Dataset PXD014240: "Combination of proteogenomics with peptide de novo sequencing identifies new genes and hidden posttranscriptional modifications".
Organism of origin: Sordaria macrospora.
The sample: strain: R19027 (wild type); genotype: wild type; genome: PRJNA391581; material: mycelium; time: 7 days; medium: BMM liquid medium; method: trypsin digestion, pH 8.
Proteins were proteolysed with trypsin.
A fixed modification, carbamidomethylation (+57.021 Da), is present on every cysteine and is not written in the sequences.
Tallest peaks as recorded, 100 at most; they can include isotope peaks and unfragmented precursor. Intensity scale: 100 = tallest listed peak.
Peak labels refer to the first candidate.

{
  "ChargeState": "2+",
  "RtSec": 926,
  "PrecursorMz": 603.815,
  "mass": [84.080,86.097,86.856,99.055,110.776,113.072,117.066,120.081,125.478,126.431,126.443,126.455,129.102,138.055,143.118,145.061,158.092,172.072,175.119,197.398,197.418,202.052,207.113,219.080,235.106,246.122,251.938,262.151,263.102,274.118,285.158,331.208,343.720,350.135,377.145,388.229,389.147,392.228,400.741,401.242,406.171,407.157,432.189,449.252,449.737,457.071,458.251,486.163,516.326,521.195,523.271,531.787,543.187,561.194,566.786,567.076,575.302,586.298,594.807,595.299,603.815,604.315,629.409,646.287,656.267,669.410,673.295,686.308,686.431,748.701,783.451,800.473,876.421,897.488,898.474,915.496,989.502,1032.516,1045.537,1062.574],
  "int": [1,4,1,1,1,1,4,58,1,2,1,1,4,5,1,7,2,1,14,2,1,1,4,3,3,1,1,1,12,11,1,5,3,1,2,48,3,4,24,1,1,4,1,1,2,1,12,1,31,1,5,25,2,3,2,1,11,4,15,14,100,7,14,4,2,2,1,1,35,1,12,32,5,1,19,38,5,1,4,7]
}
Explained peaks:
y1 175.119
y3 331.208
y4 388.229
y5 516.326
y6 629.409
y7 686.431
y7++ 343.720
y8 800.473
y8++ 400.741
y9 915.496
y9++ 458.251
y10 1062.574
y10++ 531.787
y11++ 575.302
b2 145.061
b4 407.157
b5 521.195
b9 876.421
b11 1032.516
y1-NH3 158.092
y7-NH3 669.410
y8-NH3 783.451
y8-NH3++ 392.228
y9-H2O 897.488
y9-NH3 898.474
y9-H2O++ 449.252
y9-NH3++ 449.737
y10-NH3 1045.537
y10-NH3++ 523.271
y11-NH3++ 566.786
b3-H2O 274.118
b4-H2O 389.147
b6-NH3 561.194
b7-H2O 673.295
a2 117.066
precursor-H2O++ 594.807
precursor-NH3++ 595.299
precursor++ 603.815
int. NG 172.072
int. SF-CO 207.113
int. SF 235.106
int. FD 263.102
int. SFD 350.135
int. FDN 377.145
immonium K-NH3 84.080
immonium L/I 86.097
immonium F 120.081
y8++ M+1 401.242
precursor++ M+1 604.315
Best candidate: GSFDNGLKGGVR
Assignment confidence: 0.99
Formula: C51H83N17O17
Calculated mass: 1205.6153 Da
Explained intensity: 92%
Backbone bonds with an ion: 10 of 11
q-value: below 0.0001
Protein: Succinate--CoA ligase [ADP-forming] subunit beta, mitochondrial (SMACR_00014, A0A8S8ZFW9)
Protein positions: 93-104
Organism: Sordaria macrospora